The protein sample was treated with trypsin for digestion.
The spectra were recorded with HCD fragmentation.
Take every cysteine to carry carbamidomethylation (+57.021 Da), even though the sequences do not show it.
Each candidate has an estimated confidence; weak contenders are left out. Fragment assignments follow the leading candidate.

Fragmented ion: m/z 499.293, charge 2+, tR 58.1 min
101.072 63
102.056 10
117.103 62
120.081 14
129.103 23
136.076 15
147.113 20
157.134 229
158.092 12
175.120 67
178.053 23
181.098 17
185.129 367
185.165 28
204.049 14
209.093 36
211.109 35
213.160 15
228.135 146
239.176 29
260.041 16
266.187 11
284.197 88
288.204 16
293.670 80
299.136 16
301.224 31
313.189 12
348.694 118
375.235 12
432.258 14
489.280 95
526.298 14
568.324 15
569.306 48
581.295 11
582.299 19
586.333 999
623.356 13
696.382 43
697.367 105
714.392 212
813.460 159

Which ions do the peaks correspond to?
101.072 immonium Q
158.092 y1-NH3
175.120 y1
266.187 b3-H2O
284.197 b3
288.204 y2
293.670 y6(2+)
299.136 int PGGS
348.694 y7-H2O(2+)
375.235 y3
432.258 y4
489.280 y5
568.324 y6-H2O
569.306 y6-NH3
586.333 y6
623.356 b7
696.382 y7-H2O
697.367 y7-NH3
714.392 y7

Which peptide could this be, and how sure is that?
GLIQPGGSLR
Estimated confidence: very strong, 99%
Close rivals: none

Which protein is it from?
Immunoglobulin heavy variable 3-53 (IGHV3-53, P01767), residues 29 to 38; it is shared, with other genes numbering 2.

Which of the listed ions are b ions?
b3 and b7.

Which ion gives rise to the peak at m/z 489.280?
The ion y5 gives the peak at m/z 489.280; it corresponds to the last 5 residues (GGSLR), charge 1+.

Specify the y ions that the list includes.
y1, y2, y3, y4, y5, y6 and y7.